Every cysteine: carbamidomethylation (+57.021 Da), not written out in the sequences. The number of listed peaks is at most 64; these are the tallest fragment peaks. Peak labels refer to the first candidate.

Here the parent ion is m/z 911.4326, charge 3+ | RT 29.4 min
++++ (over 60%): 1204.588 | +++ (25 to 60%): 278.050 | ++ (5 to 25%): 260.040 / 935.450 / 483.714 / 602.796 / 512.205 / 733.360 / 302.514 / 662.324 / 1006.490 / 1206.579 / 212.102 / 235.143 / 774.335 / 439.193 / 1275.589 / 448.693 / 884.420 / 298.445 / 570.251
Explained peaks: 212.102 = internal PN, 235.143 = a2, 512.205 = internal PNGDQ, 602.796 = y13(2+), 662.324 = y7, 733.360 = y8, 774.335 = b7, 935.450 = y10, 1006.490 = y11, 1204.588 = y13
Best match: YVPNGDQPGGTAAAASAPTATTANGSATGR
Chance of being right: 0.60
Other possibilities: other 0.40
Precursor neutral mass: 2731.276 Da

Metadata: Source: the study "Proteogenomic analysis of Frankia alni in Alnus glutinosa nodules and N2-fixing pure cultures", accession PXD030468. Sample origin: Frankia alni. Recorded for this sample: strain: ACN14a. The sample was digested using trypsin. Spectra were acquired on Q Exactive HF.